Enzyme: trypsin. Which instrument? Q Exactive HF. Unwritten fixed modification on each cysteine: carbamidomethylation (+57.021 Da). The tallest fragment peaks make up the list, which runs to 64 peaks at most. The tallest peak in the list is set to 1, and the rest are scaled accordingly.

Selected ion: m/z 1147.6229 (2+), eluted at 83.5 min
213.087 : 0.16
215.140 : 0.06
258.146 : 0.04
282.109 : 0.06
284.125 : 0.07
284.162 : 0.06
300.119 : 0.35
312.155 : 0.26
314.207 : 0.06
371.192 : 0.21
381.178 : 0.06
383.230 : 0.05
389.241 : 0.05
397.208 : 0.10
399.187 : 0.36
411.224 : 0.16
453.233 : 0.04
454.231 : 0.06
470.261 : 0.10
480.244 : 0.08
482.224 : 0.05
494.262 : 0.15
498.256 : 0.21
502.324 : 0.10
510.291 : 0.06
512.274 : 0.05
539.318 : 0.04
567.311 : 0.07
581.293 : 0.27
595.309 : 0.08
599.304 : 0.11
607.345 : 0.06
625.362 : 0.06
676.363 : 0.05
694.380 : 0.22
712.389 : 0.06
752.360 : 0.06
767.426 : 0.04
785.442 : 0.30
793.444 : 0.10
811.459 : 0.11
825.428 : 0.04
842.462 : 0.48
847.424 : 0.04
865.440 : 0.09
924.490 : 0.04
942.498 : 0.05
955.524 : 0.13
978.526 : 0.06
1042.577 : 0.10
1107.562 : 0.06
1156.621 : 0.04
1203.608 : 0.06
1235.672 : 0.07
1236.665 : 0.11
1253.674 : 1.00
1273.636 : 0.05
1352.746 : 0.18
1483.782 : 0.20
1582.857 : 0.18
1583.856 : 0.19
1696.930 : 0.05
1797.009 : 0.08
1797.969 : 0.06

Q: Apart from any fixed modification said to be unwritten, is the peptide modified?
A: No, there is none to report.

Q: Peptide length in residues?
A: The peptide is 22 residues long.

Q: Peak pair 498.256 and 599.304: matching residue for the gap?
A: That is a gap of 101.048, so it matches threonine (T) (residue mass 101.048).

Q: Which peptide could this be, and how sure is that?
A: SPDVVTIVMVPNSLGPGELIEK
Confidence in the match: firm

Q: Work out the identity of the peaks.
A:
y12: 1253.674
y8: 842.462
b4: 399.187
b3: 300.119
y7: 785.442
b6-H2O: 581.293
int(PDV): 312.155
b7-H2O: 694.380
b5: 498.256
a4: 371.192
y14: 1483.782
y15 M+1: 1583.856
y13: 1352.746
y15: 1582.857
int(PDVV): 411.224
int(PD): 213.087
b8: 811.459
y12-H2O M+1: 1236.665
b6: 599.304
b8-H2O: 793.444
a5: 470.261
int(PGEL): 397.208
y10: 1042.577
y4: 502.324
b5-H2O: 480.244
y12-H2O: 1235.672
int(PGE): 284.125
b7: 712.389
int(VTI): 314.207
int(PGELI): 510.291
b3-H2O: 282.109
int(TI): 215.140
b4-H2O: 381.178
y3: 389.241
int(PDVVT): 512.274
b9: 942.498
y11: 1156.621
y2-H2O: 258.146
b9-H2O: 924.490
y7-H2O: 767.426

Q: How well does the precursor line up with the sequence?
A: Theoretical m/z 1147.6192; mass error +3.2 ppm.

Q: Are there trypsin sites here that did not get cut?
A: No missed sites.